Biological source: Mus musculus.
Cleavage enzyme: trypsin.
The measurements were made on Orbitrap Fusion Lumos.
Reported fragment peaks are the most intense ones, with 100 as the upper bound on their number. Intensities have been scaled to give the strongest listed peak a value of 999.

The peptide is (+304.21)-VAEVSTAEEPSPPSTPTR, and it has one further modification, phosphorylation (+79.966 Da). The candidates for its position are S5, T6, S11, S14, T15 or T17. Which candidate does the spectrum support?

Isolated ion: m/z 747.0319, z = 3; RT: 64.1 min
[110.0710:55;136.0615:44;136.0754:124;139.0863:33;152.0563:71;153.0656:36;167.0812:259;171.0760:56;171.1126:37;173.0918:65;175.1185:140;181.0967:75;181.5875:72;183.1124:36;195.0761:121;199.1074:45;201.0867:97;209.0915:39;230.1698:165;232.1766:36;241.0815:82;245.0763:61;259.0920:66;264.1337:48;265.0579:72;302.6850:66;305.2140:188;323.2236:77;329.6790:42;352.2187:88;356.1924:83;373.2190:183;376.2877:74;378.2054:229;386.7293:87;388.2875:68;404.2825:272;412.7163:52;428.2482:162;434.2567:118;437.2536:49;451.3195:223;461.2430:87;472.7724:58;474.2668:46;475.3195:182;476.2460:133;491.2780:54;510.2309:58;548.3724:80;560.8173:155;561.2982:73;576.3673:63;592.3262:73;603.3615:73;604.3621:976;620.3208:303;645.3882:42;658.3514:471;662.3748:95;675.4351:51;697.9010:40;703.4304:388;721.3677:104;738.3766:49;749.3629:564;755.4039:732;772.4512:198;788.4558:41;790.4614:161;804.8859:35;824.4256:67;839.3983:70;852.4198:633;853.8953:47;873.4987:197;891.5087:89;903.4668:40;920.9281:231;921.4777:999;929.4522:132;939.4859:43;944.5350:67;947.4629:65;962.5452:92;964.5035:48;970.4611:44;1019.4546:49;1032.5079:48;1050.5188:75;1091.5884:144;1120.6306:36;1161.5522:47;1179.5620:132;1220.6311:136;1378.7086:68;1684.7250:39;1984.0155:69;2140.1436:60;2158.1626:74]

S11 bears the modification, and the peptide is (+304.21)-VAEVSTAEEPS(+79.97)PPSTPTR. Fits S11, not S14: y7++ at 378.2054, y6+ at 658.3514 and y7+ at 755.4039. There is a fit between y7++ at 378.2054, y6+ at 658.3514 and y7+ at 755.4039 and S11, and none between y7++ at 378.2054, y6+ at 658.3514 and y7+ at 755.4039 and T15. The signal assigned to b7+ at 962.5452, b8+ at 1091.5884 and b9+ at 1220.6311 is compatible with S11 and not with T6.

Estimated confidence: 99%
What each peak is:
y9-H3PO4+: 921.4777
b3+: 604.3621
y7+: 755.4039
y6+: 658.3514
b4+: 703.4304
b1+: 404.2825
y7++: 378.2054
b5-H2O+: 772.4512
b6-H2O+: 873.4987
whole tag: 305.2140
y3+: 373.2190
b2+: 475.3195
b5+: 790.4614
b8+: 1091.5884
y1+: 175.1185
b9+: 1220.6311
y11-H3PO4+: 1179.5620
int. AE: 201.0867
b7+: 962.5452
b6+: 891.5087
y9-H3PO4++: 461.2430
y3-NH3+: 356.1924
int. EE-H2O: 241.0815
int. TP-H2O: 181.0967
y10-H3PO4+: 1050.5188
a1+: 376.2877
y5+: 561.2982
int. PS(+79.97): 265.0579
y8-H3PO4+: 824.4256
b7-H2O+: 944.5350
int. EE: 259.0920
int. TA: 173.0918
a3+: 576.3673
y9++: 510.2309
y8-H3PO4++: 412.7163
a4+: 675.4351
y7-NH3+: 738.3766
y9+: 1019.4546
y4+: 474.2668
int. TP: 199.1074
y6++: 329.6790
int. TP-CO: 171.1126